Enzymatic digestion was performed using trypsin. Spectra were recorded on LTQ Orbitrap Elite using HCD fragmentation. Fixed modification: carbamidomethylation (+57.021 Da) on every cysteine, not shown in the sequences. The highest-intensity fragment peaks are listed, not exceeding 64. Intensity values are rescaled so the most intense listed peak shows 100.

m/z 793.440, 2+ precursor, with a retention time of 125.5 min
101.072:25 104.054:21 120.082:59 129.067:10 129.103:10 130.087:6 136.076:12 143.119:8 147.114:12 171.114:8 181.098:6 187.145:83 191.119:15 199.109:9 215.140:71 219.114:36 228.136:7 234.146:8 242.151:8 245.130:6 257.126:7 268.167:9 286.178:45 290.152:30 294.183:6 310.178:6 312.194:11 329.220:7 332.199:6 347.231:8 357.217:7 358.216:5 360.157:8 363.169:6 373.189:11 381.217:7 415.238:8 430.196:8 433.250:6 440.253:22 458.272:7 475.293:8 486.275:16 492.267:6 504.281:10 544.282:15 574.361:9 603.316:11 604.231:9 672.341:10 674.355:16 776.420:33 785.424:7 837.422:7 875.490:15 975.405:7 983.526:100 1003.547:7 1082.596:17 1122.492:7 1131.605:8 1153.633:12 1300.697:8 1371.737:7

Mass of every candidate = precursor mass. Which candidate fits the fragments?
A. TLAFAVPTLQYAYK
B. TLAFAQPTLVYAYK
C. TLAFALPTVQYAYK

Answer: A
Matched b and y fragment ions: 16 for A, 12 for B and 13 for C.

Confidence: confident
Annotation: 983.526 [y8], 187.145 [a2], 215.140 [b2], 120.082 [Imm-F], 286.178 [b3], 219.114 [int. AF], 290.152 [int. AFA], 101.072 [Imm-Q], 440.253 [int. PTLQ], 1082.596 [y9], 486.275 [b5-H2O], 674.355 [int. PTLQYA], 191.119 [int. AF-CO], 544.282 [y4], 147.114 [y1], 1153.633 [y10], 136.076 [Imm-Y], 603.316 [int. PTLQY], 312.194 [int. PTL], 504.281 [b5], 129.103 [y1-H2O], 672.341 [y5], 199.109 [int. PT], 268.167 [b3-H2O], 415.238 [b4-H2O], 242.151 [int. LQ], 1300.697 [y11], 171.114 [int. AV], 143.119 [int. AV-CO], 1371.737 [y12], 381.217 [y3], 785.424 [y6], 181.098 [int. PT-H2O], 294.183 [int. PTL-H2O], 433.250 [b4], 310.178 [y2], 332.199 [int. LAF], 492.267 [y8++], 130.087 [y1-NH3], 363.169 [int. QYA]